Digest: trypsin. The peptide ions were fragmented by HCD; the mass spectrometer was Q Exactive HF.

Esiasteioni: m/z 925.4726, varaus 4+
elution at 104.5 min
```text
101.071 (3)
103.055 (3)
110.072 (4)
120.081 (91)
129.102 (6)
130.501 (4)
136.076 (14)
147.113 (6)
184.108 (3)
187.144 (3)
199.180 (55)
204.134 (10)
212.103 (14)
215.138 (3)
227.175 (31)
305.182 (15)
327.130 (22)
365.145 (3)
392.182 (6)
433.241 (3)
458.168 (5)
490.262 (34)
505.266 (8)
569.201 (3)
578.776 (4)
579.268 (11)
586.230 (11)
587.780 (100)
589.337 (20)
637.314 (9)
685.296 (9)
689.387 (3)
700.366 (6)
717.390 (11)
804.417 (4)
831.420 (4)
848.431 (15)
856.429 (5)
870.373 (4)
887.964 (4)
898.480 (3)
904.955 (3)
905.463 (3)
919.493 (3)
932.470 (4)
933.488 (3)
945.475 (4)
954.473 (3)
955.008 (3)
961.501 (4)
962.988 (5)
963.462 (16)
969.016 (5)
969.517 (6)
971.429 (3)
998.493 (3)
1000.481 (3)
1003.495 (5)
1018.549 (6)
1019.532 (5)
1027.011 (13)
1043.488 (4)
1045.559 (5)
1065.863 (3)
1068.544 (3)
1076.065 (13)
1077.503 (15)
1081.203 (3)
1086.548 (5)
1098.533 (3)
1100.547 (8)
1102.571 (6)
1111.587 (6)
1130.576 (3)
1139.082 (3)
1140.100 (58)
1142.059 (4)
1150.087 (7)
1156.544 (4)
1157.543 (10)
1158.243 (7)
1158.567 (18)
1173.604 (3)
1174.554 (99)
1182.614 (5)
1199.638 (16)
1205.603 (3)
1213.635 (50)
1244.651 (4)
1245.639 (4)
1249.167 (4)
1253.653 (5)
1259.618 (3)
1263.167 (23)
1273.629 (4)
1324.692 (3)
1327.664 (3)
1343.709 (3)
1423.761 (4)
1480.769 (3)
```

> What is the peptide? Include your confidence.
LLYDLADQLHAAVGASRAAVDAGFVPNDMQVGQTGK [99%]

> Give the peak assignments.
immonium Q 101.07; immonium H 110.07; immonium F 120.08; y1-H2O 129.10; immonium Y 136.08; y1 147.11; internal-PN-CO 184.11; a2 199.18; y2 204.13; internal-PN 212.10; b2 227.18; y3 305.18; internal-PND 327.13; internal-LYD 392.18; y4 433.24; internal-PNDM 458.17; y5 490.26; b4 505.27; y11-H2O++ 578.78; y11-NH3++ 579.27; internal-PNDMQ 586.23; y11++ 587.78; y6 589.34; y12++ 637.31; internal-PNDMQV 685.30; b6 689.39; y7-NH3 700.37; y7 717.39; b7 804.42; y8 848.43; b8 932.47; b18++ 933.49; y9 963.46; b19++ 969.02; b19++ isotope 969.52; b20++ 1018.55; b9 1045.56; b21++ 1076.07; y10 1077.50; b22-H2O++ 1102.57; b22++ 1111.59; b23++ 1140.10; y11-H2O 1156.54; y34+++ 1158.24; y11 1174.55; b10 1182.61; b24++ 1213.64; b11 1253.65; b25++ 1263.17; y12 1273.63; b12 1324.69; y27++ 1327.66; b13 1423.76; b14 1480.77

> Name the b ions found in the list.
b2, b4, b6, b7, b8, b9, b10, b11, b12, b13, b14, b18, b19, b20, b21, b22, b23, b24 and b25.

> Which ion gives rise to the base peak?
At m/z 587.780: y11++, corresponding to the last 11 residues (PNDMQVGQTGK), charge 2+.

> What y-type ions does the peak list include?
y1, y2, y3, y4, y5, y6, y7, y8, y9, y10, y11, y12, y27 and y34.